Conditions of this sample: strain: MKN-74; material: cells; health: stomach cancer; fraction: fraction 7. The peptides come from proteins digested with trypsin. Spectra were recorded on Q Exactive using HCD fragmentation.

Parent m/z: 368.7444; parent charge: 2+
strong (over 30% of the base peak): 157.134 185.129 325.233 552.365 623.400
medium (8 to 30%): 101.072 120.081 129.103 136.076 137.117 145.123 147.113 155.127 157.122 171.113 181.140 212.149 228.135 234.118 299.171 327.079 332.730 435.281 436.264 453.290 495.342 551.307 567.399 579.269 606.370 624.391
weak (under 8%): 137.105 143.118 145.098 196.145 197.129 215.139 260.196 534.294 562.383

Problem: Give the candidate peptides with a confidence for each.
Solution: LAVQIGK[+8.0142]
Probability correct: 0.99
Alternatives: none

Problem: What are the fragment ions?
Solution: 101.07 = imm(Q), 137.12 = y1-H2O, 143.12 = internal-AV-CO, 155.13 = y1, 157.13 = a2, 171.11 = internal-AV, 185.13 = b2, 212.15 = y2, 228.14 = internal-VQ, 299.17 = internal-AVQ, 325.23 = y3, 435.28 = y4-H2O, 436.26 = y4-NH3, 453.29 = y4, 552.37 = y5, 606.37 = y6-NH3, 623.40 = y6

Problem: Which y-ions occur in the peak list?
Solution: y1, y2, y3, y4, y5 and y6.

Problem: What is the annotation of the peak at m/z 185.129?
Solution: Ion: b2. m/z: 185.129. Corresponds to the first 2 residues (LA), charge 1+.

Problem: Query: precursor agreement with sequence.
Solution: The calculated value is m/z 368.7440, and the resulting error is +1.1 ppm.

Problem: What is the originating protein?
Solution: Plasma membrane calcium-transporting ATPase 3 (ATP2B3, Q16720), residues 367 to 373 (shared; other genes: 3).